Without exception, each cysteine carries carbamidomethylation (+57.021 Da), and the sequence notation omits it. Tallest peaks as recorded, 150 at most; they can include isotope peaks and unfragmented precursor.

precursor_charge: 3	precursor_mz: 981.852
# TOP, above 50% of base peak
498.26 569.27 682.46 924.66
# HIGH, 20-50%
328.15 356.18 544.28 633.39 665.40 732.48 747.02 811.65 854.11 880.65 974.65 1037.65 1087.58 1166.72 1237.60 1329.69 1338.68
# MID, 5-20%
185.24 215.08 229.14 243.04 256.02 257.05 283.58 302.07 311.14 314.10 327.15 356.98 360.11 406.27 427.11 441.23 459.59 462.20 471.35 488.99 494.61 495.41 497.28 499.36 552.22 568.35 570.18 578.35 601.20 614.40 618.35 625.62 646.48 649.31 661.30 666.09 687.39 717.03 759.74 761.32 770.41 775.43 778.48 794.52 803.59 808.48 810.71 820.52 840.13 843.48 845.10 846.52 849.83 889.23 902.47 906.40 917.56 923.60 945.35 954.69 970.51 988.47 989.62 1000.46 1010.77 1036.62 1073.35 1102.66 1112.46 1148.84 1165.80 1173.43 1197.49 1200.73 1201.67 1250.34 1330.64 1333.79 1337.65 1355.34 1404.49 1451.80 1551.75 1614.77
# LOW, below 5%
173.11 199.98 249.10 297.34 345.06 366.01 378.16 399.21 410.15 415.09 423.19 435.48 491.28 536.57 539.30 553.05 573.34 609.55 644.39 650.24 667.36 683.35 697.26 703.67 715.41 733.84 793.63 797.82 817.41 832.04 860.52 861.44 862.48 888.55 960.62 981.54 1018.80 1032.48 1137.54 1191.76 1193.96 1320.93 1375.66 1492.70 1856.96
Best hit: VGAGAPVYMAAVLEYLTAEILELAGNAAR[Label:13C(6)15N(4)]
Match probability: 0.99
Modifications: a heavy SILAC label on R29; Formula: C126[13C]6H213N29[15N]4O40S; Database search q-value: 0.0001
Marked peaks:
| m/z | ion |
|---|---|
| 185.24 | y1 |
| 256.02 | y2 |
| 327.15 | y3 |
| 441.23 | y4 |
| 498.26 | y5 |
| 569.27 | y6 |
| 682.46 | y7 |
| 811.65 | y8 |
| 406.27 | y8++ |
| 924.66 | y9 |
| 1037.65 | y10 |
| 1166.72 | y11 |
| 1237.60 | y12 |
| 1338.68 | y13 |
| 1451.80 | y14 |
| 1856.96 | y17 |
| 356.18 | b5 |
| 552.22 | b7 |
| 715.41 | b8 |
| 846.52 | b9 |
| 917.56 | b10 |
| 988.47 | b11 |
| 1087.58 | b12 |
| 544.28 | b12++ |
| 1200.73 | b13 |
| 1329.69 | b14 |
| 1492.70 | b15 |
| 747.02 | b15++ |
| 803.59 | b16++ |
| 854.11 | b17++ |
| 423.19 | y4-H2O |
| 970.51 | b11-H2O |
| 845.10 | b17-H2O++ |
| 880.65 | b18-H2O++ |
| 328.15 | a5 |
| 665.40 | b14++ or y7-NH3 |
| 499.36 | y5 isotope |
| 570.18 | y6 isotope |
| 683.35 | y7 isotope |
| 989.62 | b11 isotope |
| 1201.67 | b13 isotope |
| 1330.64 | b14 isotope |

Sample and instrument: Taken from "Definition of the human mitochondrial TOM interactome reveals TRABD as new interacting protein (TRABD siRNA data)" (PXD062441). organism=Homo sapiens. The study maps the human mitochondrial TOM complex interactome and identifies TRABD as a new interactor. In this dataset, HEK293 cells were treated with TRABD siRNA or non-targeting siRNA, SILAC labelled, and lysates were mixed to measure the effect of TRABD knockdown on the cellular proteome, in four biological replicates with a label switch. Conditions of this sample: strain: HEK293 Flp-In T-REx; material: whole cell lysate; medium: SILAC DMEM high glucose with 10% dialyzed FBS; time: 72 h after siRNA transfection; silac mix: TRABD siRNA versus non-targeting siRNA. Peptides were produced with trypsin as the protease. Tandem mass spectra were obtained on Orbitrap Ascend by means of HCD fragmentation. MS2 resolution: low (0.5 m/z tolerance).